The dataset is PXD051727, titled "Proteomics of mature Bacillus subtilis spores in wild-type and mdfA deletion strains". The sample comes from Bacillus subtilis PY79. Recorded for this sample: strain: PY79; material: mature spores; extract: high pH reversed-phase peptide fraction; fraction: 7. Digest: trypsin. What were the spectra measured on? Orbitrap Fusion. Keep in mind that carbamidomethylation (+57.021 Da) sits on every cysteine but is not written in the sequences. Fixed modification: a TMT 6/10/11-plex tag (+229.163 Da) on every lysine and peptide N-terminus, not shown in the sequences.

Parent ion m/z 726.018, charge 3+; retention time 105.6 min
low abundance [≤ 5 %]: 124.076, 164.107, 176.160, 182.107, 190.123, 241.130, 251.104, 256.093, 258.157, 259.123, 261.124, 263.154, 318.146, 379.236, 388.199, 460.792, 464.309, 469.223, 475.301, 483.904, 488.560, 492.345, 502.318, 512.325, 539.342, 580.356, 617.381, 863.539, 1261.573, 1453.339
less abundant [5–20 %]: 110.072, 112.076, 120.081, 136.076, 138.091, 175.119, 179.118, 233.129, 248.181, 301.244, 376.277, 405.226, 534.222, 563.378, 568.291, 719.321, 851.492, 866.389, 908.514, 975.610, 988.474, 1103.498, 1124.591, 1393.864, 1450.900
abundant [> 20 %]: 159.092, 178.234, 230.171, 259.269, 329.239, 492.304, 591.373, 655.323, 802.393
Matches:
1. VYVPYGTDWFSYFM[Oxidation]R [high]
Modifications: oxidation on M14 | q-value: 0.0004 | Protein match: Proline dehydrogenase 1 (fadM, O32179) | Residues: 269-283 | Protein's organism: Bacillus subtilis
Identified fragments: 175.119 y1; 469.223 y3; 719.321 y5; 866.389 y6; 329.239 b1; 492.304 b2; 591.373 b3; 851.492 b5; 908.514 b6; 1124.591 b8; 258.157 y2-CH4SO; 405.226 y3-CH4SO; 568.291 y4-CH4SO; 655.323 y5-CH4SO; 802.393 y6-CH4SO; 988.474 y7-CH4SO; 1103.498 y8-CH4SO; 1261.573 y10-CH4SO; 301.244 a1; 464.309 a2; 563.378 a3; 233.129 internal PY-CO; 251.104 internal SY; 261.124 internal PY; 318.146 internal PYG; 534.222 internal PYGTD; 120.081 imm(F); 136.076 imm(Y); 159.092 imm(W); 230.171 intact tag